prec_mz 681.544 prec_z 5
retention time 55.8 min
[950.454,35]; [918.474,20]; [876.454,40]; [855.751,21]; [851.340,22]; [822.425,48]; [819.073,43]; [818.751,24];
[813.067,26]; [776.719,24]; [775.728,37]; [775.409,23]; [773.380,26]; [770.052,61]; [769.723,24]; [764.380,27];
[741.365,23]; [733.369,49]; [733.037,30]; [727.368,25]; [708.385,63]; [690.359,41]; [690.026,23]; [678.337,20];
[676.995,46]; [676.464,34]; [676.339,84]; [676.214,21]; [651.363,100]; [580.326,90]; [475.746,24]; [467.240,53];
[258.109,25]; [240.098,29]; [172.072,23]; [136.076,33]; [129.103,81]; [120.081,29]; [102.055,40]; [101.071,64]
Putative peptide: RFYLAGNQEQEFLKYQQQQQGGSQSQKGK
Reliability: 0.90
Close rivals: none in contention
PTMs: none
Cleavages seen: 10 of 28
Observed mass: 3402.684 Da
Assignments: 876.454 y9, 690.026 y18+++, 733.037 y19+++, 775.728 y20+++, 467.240 b3, 580.326 b4, 651.363 b5, 708.385 b6, 822.425 b7, 475.746 b8++, 129.103 y1-H2O, 172.072 internal-GN, 240.098 internal-QE-H2O, 258.109 internal-QE, 101.071 imm(Q), 102.055 imm(E), 120.081 imm(F), 136.076 imm(Y), 690.359 y18+++ isotope, 733.369 y19+++ isotope

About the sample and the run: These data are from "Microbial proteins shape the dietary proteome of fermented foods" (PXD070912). The digest was prepared with trypsin. Recorded with HCD fragmentation (instrument: Orbitrap Exploris 480).